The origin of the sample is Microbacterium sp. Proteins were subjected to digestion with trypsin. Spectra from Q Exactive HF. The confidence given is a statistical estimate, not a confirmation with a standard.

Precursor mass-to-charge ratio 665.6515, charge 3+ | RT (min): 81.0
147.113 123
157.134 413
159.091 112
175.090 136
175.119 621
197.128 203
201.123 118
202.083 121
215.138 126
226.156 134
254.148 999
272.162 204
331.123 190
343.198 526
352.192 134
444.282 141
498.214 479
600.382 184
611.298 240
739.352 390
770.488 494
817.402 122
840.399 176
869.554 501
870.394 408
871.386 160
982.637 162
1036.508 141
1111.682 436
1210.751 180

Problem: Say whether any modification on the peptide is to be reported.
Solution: Yes, specifically carbamidomethylation on C15.

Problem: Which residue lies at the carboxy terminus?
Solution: Arginine (R).

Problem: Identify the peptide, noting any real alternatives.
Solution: LTHMLEDLTAMQLYC(+57.02)R
Posterior probability: 90%

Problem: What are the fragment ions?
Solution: 175.119 y1, 498.214 y3, 870.394 y6, 739.352 y5, 611.298 y4, 197.128 b2-H2O, 840.399 b7, 1036.508 b9-H2O, 352.192 b3, 215.138 b2
Probable second peptide in the scan: GTLAINSEVEIVGLRPTVK/3 at m/z 666.05, with 147.113 y1, 272.162 b3, 343.198 b4, 444.282 y4, 600.382 y5, 770.488 y7, 869.554 y8, 982.637 y9, 1111.682 y10, 1210.751 y11